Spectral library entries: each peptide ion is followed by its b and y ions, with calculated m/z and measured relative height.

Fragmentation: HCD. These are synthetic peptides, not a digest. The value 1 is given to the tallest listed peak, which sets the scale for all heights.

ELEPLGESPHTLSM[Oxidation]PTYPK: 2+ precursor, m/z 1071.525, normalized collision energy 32
(147.113,0.142) (y1)
(243.134,0.266) (b2)
(244.166,1.000) (y2)
(372.177,0.040) (b3)
(407.229,0.204) (y3)
(605.329,0.285) (y5)
(639.335,0.047) (b6)
(780.872,0.040) (y14^2)
(839.397,0.116) (y7)
(885.940,0.456) (y16^2)
(952.462,0.044) (b9)
(952.481,0.044) (y8)
(1053.529,0.118) (y9)
(1190.569,0.055) (b11)
(1190.587,0.055) (y10)
(1287.640,0.189) (y11)
(1303.653,0.052) (b12)
(1374.672,0.134) (y12)

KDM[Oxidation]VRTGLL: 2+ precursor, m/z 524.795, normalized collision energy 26
(132.102,0.169) (y1)
(244.129,0.131) (b2)
(245.186,0.024) (y2)
(391.165,0.026) (b3)
(402.705,0.029) (b7^2)
(459.247,0.447) (b8^2)
(460.747,0.035) (y8^2)
(490.233,0.046) (b4)
(559.356,0.104) (y5)
(646.334,0.052) (b5)
(658.425,0.125) (y6)
(804.403,0.030) (b7)
(805.460,0.236) (y7)
(917.487,0.191) (b8)
(920.487,1.000) (y8)

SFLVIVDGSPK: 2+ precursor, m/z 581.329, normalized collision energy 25
(147.113,0.006) (y1)
(235.108,0.652) (b2)
(244.166,0.083) (y2)
(331.198,0.035) (y3)
(348.192,0.709) (b3)
(358.203,0.021) (y7^2)
(388.219,0.084) (y4)
(407.737,0.011) (y8^2)
(447.260,0.282) (b4)
(464.279,0.067) (y9^2)
(503.246,0.141) (y5)
(537.813,0.007) (y10^2)
(560.344,0.071) (b5)
(602.314,0.435) (y6)
(659.413,0.011) (b6)
(715.398,1.000) (y7)
(774.440,0.004) (b7)
(814.467,0.657) (y8)
(831.461,0.005) (b8)
(918.493,0.005) (b9)
(927.551,0.424) (y9)
(1074.619,0.001) (y10)

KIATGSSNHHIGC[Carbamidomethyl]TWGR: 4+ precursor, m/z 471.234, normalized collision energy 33
(175.119,0.440) (y1)
(209.614,0.059) (y3^2)
(232.140,0.744) (y2)
(242.186,0.045) (b2)
(260.137,0.098) (y4^2)
(313.223,0.058) (b3)
(340.153,0.056) (y5^2)
(401.879,0.052) (b12^3)
(418.220,1.000) (y3)
(448.733,0.042) (b9^2)
(493.735,0.109) (y8^2)
(517.262,0.169) (b10^2)
(519.267,0.629) (y4)
(523.904,0.069) (y14^3)
(562.264,0.202) (y9^2)
(573.804,0.056) (b11^2)
(602.315,0.099) (b12^2)
(619.286,0.112) (y10^2)
(662.802,0.136) (y11^2)
(679.298,0.208) (y5)
(706.318,0.232) (y12^2)
(734.829,0.296) (y13^2)
(736.320,0.758) (y6)
(785.352,0.254) (y14^2)
(820.871,0.111) (y15^2)
(849.404,0.312) (y7)
(896.458,0.176) (b9)
(986.463,0.226) (y8)

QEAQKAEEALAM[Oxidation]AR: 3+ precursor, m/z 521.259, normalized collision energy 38
(175.119,0.313) (y1)
(232.618,0.050) (y4^2)
(246.156,0.172) (y2)
(258.108,0.080) (b2)
(289.160,0.054) (y5^2)
(329.146,0.158) (b3)
(393.191,0.283) (y3)
(393.193,0.283) (b7^2)
(457.204,0.025) (b4)
(464.229,1.000) (y4)
(493.233,0.038) (b9^2)
(553.287,0.101) (y10^2)
(577.313,0.487) (y5)
(648.350,0.327) (y6)
(656.336,0.034) (b6)
(777.392,0.183) (y7)
(906.435,0.141) (y8)
(977.472,0.155) (y9)
(1105.567,0.034) (y10)

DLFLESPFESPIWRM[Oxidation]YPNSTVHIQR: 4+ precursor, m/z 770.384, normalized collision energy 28
(175.119,0.027) (y1)
(229.118,0.456) (b2)
(277.164,0.019) (y4^2)
(303.178,0.022) (y2)
(376.187,0.665) (b3)
(416.262,0.021) (y3)
(489.271,0.143) (b4)
(526.286,0.080) (y9^2)
(553.320,0.057) (y4)
(607.817,0.015) (y10^2)
(618.313,0.108) (b5)
(638.665,0.044) (y15^3)
(652.389,0.033) (y5)
(667.676,0.039) (y16^3)
(681.335,0.018) (y11^2)
(705.345,0.080) (b6)
(710.690,0.030) (y17^3)
(753.437,0.030) (y6)
(759.386,0.081) (y12^2)
(759.713,0.059) (y18^3)
(792.064,1.000) (y19^3)
(821.074,0.562) (y20^3)
(840.469,0.027) (y7)
(852.425,0.118) (y13^2)
(859.433,0.035) (b14^2)
(864.088,0.140) (y21^3)
(901.783,0.072) (y22^3)
(908.967,0.026) (y14^2)
(949.467,0.023) (b8)
(950.806,0.031) (y23^3)
(954.512,0.031) (y8)
(957.494,0.320) (y15^2)
(1001.010,0.281) (y16^2)
(1051.564,0.094) (y9)
(1065.531,0.156) (y17^2)
(1139.065,0.087) (y18^2)
(1187.592,0.110) (y19^2)
(1231.108,0.032) (y20^2)
(1295.629,0.017) (y21^2)

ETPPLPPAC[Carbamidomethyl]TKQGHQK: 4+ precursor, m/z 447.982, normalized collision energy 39
(147.113,0.985) (y1)
(231.098,0.128) (b2)
(275.171,0.350) (y2)
(328.150,0.150) (b3)
(412.230,0.256) (y3)
(417.880,0.154) (y11^3)
(425.203,0.491) (b4)
(469.252,0.447) (y4)
(493.745,0.391) (y8^2)
(520.277,0.185) (y14^3)
(529.264,0.509) (y9^2)
(538.287,0.270) (b5)
(577.790,1.000) (y10^2)
(597.310,0.344) (y5)
(626.317,0.932) (y11^2)
(725.405,0.399) (y6)
(826.453,0.361) (y7)
(986.484,0.248) (y8)
(1057.521,0.295) (y9)
(1154.573,0.148) (y10)

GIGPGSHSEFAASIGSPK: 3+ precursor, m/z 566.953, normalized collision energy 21
(171.113,0.157) (b2)
(228.134,0.052) (b3)
(244.166,0.014) (y2)
(251.155,0.003) (y5^2)
(294.671,0.009) (y6^2)
(325.187,0.003) (b4)
(330.190,0.018) (y7^2)
(331.198,0.018) (y3)
(365.708,0.010) (y8^2)
(388.219,0.058) (y4)
(411.691,0.008) (b9^2)
(439.243,0.012) (y9^2)
(485.225,0.017) (b10^2)
(501.303,0.034) (y5)
(520.743,0.042) (b11^2)
(556.262,0.035) (b12^2)
(588.335,0.088) (y6)
(599.778,0.019) (b13^2)
(656.320,0.006) (b14^2)
(659.372,0.069) (y7)
(687.836,0.016) (y14^2)
(728.347,0.007) (b16^2)
(730.409,0.028) (y8)
(736.362,0.141) (y15^2)
(764.873,1.000) (y16^2)
(822.374,0.006) (b9)
(877.478,0.007) (y9)
(969.442,0.006) (b10)
(1040.480,0.010) (b11)
(1093.552,0.003) (y11)